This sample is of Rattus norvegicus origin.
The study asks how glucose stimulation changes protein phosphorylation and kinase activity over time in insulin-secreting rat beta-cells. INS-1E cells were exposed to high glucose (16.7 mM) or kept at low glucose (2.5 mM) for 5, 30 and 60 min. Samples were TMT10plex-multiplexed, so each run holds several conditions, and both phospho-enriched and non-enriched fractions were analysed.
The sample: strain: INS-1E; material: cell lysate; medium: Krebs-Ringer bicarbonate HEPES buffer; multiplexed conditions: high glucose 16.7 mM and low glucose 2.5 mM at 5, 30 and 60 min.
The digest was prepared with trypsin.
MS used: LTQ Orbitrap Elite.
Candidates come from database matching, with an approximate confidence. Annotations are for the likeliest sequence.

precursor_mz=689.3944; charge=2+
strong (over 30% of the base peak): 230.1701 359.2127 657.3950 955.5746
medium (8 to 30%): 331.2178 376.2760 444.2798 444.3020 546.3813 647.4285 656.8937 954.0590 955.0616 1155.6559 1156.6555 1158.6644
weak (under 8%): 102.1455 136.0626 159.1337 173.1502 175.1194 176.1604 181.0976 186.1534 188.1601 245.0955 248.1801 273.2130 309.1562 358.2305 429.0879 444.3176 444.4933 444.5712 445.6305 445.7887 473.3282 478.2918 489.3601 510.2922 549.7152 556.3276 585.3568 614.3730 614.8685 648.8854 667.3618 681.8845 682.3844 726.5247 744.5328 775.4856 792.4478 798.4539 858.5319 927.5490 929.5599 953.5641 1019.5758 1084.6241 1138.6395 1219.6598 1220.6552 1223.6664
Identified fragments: y1 376.2760 | y2 489.3601 | y3 546.3813 | y4 647.4285 | y5 775.4856 | y7 1019.5758 | y7(2+) 510.2922 | b1 359.2127 | y7-64 955.5746 | y7-64(2+) 478.2918 | b4-64 667.3618 | a1 331.2178 | precursor-64(2+) 657.3950 | intact tag 230.1701
Putative peptide: [TMT6plex]-EPM[Oxidation]QTGIK[TMT6plex]
Confidence: 99%
Monoisotopic mass: 1376.7739 Da; Bonds covered: 6 of 7; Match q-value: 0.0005; Order taken from the database: P2-M3